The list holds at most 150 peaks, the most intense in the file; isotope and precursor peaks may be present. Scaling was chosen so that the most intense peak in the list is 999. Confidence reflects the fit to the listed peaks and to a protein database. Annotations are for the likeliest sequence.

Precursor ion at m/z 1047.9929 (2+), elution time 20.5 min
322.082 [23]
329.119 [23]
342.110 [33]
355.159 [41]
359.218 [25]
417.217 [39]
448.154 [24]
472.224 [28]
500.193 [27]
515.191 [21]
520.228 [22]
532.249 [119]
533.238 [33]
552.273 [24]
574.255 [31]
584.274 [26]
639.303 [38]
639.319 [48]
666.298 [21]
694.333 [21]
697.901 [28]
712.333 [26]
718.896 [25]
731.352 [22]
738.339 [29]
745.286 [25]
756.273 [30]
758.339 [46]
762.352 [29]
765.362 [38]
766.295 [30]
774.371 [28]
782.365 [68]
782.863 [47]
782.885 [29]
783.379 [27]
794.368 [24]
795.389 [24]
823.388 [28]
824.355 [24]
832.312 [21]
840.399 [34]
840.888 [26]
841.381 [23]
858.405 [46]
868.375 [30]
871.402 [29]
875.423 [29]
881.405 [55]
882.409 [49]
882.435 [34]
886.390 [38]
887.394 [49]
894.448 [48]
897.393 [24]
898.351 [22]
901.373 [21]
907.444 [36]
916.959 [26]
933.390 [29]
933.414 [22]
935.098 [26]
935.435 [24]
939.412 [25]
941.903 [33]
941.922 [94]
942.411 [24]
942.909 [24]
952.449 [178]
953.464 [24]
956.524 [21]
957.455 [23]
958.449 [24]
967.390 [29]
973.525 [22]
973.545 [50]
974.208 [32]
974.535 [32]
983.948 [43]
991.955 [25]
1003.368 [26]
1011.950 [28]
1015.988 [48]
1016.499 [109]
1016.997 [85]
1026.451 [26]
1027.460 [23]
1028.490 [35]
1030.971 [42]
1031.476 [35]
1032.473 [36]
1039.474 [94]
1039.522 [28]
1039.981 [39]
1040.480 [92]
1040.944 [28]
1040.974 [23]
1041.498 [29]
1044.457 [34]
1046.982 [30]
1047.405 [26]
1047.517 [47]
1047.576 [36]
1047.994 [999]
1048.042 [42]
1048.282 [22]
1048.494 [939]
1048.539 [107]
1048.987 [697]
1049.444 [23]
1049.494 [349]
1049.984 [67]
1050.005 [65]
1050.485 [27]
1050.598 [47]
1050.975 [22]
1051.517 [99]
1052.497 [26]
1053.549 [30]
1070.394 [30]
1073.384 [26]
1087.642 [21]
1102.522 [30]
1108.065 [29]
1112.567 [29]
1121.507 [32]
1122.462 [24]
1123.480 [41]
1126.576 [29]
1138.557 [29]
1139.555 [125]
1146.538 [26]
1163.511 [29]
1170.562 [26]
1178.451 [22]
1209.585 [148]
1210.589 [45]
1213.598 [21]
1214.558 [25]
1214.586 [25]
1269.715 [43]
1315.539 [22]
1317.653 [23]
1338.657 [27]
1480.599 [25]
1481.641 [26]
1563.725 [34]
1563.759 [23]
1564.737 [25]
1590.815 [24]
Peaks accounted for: 552.273 y4, 639.303 y5, 881.405 y7, 952.449 y8, 1051.517 y9, 1138.557 y10, 1209.585 y11, 1563.725 y14, 782.365 y14++, 941.922 y17++, 417.217 b4, 532.249 b5, 758.339 b7, 886.390 b8, 1044.457 b10, 1214.586 b12, 935.435 y8-NH3, 1121.507 y10-NH3, 933.390 y17-NH3++, 868.375 b8-H2O, 939.412 b9-H2O, 1026.451 b10-H2O, 858.405 a8, 1015.988 precursor-CH4SO++, 1039.474 precursor-NH3++, 1047.994 precursor++, 355.159 int PEQ, 782.863 y14++ isotope, 882.409 y7 isotope, 1016.499 precursor-CH4SO++ isotope, 1016.997 precursor-CH4SO++ 2nd isotope, 1027.460 b10-H2O isotope, 1039.981 precursor-NH3++ isotope, 1040.480 precursor-NH3++ 2nd isotope, 1040.974 precursor-NH3++ 3rd isotope, 1048.494 precursor++ isotope, 1048.987 precursor++ 2nd isotope, 1049.494 precursor++ 3rd isotope, 1210.589 y11 isotope, 1564.737 y14 isotope
Best candidate: LVGM[+15.9949]DPEQASVANQSDYVR (very high)
Calculated monoisotopic mass: 2093.9688 Da | Precursor error: +1.2 ppm | Matched intensity: 59% | Protein: Palmitoyltransferase ZDHHC20 (Zdhhc20, Q5Y5T1) | Position in protein: 311-329 | Protein's organism: Mus musculus

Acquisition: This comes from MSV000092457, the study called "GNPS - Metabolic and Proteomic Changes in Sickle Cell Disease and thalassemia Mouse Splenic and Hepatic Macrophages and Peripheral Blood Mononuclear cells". This sample is of Mus musculus origin. Sample details: material: spleen macrophages; health: beta-thalassemia; genotype: Hbbth3/+ (heterozygous beta1/beta2 globin deletion). Proteins were subjected to digestion with trypsin. Which instrument? timsTOF Pro 2.